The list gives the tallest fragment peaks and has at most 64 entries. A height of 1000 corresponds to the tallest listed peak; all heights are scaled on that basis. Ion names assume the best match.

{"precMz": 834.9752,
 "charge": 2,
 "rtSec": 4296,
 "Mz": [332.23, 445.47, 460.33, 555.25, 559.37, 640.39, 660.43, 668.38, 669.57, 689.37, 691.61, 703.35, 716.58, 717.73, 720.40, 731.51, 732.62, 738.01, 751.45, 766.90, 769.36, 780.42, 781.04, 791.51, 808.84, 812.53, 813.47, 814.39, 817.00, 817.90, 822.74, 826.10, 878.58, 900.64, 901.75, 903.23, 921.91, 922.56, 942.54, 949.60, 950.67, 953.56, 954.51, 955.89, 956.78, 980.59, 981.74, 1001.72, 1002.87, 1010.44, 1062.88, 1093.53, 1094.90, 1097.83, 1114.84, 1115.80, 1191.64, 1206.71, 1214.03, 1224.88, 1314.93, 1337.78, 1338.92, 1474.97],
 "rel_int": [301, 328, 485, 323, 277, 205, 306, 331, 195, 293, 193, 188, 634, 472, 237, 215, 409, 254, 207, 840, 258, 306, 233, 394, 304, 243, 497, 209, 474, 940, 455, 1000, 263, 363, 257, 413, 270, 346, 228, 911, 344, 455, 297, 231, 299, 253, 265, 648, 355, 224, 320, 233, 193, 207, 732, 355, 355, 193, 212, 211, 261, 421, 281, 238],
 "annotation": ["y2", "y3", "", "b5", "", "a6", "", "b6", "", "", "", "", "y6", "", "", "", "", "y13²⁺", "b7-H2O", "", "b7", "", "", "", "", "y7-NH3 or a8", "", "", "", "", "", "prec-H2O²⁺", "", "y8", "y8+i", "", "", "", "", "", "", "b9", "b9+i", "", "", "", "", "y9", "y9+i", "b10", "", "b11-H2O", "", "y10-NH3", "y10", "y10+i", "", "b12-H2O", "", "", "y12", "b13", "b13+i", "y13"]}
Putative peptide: HGC(cam)TVLTALGTILK(cam)K - 70% or HGC(cam)TVLTALGTILKK(cam) - 5%

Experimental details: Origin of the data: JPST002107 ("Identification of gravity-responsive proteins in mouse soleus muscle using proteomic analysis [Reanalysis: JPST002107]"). The sample material stems from Mus musculus. Digestion of the proteins employed trypsin. MS/MS on LTQ Orbitrap Elite, fragmentation by CID. MS2 resolution: low (0.5 m/z tolerance).